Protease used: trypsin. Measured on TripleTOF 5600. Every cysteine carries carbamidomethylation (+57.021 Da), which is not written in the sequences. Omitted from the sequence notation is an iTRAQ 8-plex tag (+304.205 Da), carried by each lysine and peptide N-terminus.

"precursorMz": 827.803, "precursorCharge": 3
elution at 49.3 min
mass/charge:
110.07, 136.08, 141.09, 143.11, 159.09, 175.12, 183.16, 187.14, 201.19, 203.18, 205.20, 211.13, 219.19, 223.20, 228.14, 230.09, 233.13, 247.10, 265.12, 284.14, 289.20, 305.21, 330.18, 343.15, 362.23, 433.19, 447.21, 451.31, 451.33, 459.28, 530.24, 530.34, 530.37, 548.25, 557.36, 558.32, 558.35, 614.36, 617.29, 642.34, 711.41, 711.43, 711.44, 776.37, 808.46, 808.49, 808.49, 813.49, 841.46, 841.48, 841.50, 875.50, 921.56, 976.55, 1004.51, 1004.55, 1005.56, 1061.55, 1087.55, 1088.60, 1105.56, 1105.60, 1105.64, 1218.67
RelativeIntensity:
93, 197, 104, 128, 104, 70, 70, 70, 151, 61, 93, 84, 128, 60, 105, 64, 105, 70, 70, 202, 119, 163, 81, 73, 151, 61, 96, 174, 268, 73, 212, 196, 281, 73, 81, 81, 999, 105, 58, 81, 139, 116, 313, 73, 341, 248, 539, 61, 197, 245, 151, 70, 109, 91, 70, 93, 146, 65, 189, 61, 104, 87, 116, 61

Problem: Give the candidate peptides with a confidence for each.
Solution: GPVPWYTINLDLPPYK (confidence 99%)

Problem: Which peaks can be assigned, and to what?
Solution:
136.08,immonium Y
159.09,immonium W
305.21,whole tag
362.23,b1
451.31,y1
459.28,b2
530.37,a3
548.25,internal PWYT
558.35,b3
711.43,y3
808.49,y4
813.49,a5
841.48,b5
921.56,y5
976.55,a6
1004.55,b6
1105.60,b7
1218.67,b8

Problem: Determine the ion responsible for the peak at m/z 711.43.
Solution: m/z 711.43 corresponds to y3, i.e. the last 3 residues (PYK), charge 1+.

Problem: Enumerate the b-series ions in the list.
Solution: b1, b2, b3, b5, b6, b7 and b8.

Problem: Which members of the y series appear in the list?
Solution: y1, y3, y4 and y5.